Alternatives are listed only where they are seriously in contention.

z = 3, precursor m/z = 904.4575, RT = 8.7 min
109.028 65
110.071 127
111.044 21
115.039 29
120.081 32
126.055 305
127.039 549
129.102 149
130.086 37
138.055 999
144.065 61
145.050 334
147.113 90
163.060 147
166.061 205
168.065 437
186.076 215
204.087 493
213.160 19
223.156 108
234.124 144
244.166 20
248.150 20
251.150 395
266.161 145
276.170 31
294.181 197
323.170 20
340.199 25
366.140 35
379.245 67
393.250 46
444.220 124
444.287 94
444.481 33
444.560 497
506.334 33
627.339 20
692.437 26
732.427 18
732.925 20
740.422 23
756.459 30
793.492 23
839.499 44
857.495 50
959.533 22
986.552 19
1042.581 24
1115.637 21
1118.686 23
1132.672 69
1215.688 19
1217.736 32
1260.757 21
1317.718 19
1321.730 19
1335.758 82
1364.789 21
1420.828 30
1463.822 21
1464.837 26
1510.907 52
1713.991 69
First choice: IHKPNKTSVLVFK plus an N-glycan near 1200 Da; its composition is open
Estimated confidence: 0.90
Fragment assignments: [(138.06, "ox HexNAc fragment"), (204.09, "ox HexNAc"), (168.07, "ox HexNAc-2H2O"), (251.15, "b_2"), (186.08, "ox HexNAc-H2O"), (294.18, "y_2"), (129.10, "y_1-H2O"), (266.16, "internal HK"), (110.07, "imm. H"), (223.16, "a_2"), (147.11, "y_1"), (1132.67, "y_10"), (1713.99, "Y1"), (379.25, "b_3"), (144.07, "ox HexNAc fragment"), (1510.91, "Y0"), (857.50, "Y1++"), (393.25, "y_3"), (130.09, "y_1-NH3"), (366.14, "ox HexHexNAc"), (506.33, "y_4"), (120.08, "imm. F"), (1217.74, "b_11"), (276.17, "y_2-H2O"), (692.44, "y_6"), (340.20, "internal KPN"), (1115.64, "y_10-NH3"), (1260.76, "y_11"), (213.16, "internal VL")]

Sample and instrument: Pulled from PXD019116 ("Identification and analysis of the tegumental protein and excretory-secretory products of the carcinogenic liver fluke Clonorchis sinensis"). Species in the dataset: Rattus norvegicus and Clonorchis sinensis. Conditions of this sample: time: adult stage. Digestion was done with trypsin. The instrument used was LTQ Orbitrap Elite.